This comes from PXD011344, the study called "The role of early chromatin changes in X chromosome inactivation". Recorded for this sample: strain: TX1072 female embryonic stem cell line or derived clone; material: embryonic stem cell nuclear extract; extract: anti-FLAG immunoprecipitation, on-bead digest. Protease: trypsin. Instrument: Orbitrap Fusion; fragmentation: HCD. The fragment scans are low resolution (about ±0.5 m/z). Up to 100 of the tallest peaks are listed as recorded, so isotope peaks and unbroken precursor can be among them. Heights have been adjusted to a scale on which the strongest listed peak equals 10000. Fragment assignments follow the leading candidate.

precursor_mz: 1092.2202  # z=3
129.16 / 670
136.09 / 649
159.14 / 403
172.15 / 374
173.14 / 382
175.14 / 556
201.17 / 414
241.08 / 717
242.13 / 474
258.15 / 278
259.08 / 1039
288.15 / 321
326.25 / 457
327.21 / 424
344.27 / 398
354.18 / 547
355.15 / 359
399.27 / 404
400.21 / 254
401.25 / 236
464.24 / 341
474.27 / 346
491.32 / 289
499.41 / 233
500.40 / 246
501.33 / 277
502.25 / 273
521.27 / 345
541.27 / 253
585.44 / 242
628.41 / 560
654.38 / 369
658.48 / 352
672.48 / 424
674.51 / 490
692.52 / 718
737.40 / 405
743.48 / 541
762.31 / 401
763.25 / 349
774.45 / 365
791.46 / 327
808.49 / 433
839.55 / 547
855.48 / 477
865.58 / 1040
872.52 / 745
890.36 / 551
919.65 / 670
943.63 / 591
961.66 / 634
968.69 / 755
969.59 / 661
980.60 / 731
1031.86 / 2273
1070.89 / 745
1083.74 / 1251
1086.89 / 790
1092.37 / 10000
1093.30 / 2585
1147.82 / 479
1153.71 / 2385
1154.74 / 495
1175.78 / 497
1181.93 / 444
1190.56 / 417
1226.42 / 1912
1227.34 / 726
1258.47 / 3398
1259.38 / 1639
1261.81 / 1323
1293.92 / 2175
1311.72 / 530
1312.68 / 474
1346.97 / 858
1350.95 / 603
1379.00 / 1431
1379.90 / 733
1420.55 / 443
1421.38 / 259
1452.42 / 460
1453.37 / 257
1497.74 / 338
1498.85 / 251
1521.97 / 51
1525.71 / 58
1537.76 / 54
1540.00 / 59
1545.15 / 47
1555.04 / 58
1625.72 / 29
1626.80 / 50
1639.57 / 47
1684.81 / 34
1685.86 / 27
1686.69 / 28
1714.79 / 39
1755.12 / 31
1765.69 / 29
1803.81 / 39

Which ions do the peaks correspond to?
y4 (464.24) | y5 +G (521.27) | y7 +GN (692.52) | y8 +Y (855.48) | y9 +L (968.69) | y10^2+ +I (541.27) | y14 (1497.74) | y16^3+ +KK (585.44) | y20^2+ (1086.89) | y23^2+ +PM(ox)V (1258.47) | y24^2+ +A (1293.92) | y26^2+ +GL (1379.00) | y27^2+ +F (1452.42) | b2 +GN (172.15) | b3 +S (259.08) | b12 (1190.56) | b15 +DTD (1521.97) | y1-18 (129.16) | y7-18 (674.51) | b5-18 (501.33) | b7-17 (672.48) | b8-17 (743.48) | imm(Y) (136.09) | y14 isotope (1498.85)

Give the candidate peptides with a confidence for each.
#1 GNSIFGLAPM(ox)VSDTDKKPFTAILYGNGPGYK [firm, 99%]